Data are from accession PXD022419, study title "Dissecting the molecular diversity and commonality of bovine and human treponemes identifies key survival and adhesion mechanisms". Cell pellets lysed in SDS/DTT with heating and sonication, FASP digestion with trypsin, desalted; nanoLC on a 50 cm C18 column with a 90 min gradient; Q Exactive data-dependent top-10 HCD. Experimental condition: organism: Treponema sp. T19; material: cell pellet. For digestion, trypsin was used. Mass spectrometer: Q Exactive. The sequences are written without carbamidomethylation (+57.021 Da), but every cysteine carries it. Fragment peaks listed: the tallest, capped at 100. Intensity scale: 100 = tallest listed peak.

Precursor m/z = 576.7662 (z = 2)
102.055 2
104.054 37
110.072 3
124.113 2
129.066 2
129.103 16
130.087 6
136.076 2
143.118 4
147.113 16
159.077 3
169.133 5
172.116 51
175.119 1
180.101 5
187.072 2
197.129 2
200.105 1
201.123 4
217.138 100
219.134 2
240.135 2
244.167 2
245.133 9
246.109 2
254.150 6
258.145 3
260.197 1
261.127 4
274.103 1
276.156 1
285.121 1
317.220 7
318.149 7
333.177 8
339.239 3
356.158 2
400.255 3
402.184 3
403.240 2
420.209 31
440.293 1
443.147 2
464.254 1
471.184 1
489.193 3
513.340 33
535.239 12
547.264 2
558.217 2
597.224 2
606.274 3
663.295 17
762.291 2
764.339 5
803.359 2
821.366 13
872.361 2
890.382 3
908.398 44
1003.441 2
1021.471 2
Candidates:
- MLSGTGADSGEK | 0.99
Chemical formula: C45H77N13O20S
Monoisotopic mass: 1151.5129 Da
Mass error: +4.3 ppm
Identified fragments: 217.138 [a2]; 908.398 [y10]; 104.054 [immonium M]; 420.209 [y4]; 663.295 [y7]; 129.103 [y1-H2O]; 147.113 [y1]; 821.366 [y9]; 535.239 [y5]; 245.133 [b2]; 333.177 [y3]; 130.087 [y1-NH3]; 764.339 [y8]; 201.123 [int LS]; 258.145 [y2-H2O]; 890.382 [y10-H2O]; 402.184 [y9-H2O²⁺]; 606.274 [y6]; 159.077 [int GT]; 246.109 [int SGT]; 803.359 [y9-H2O]; 129.066 [int GA]; 187.072 [int AD]; 102.055 [immonium E]; 276.156 [y2]; 274.103 [int ADS]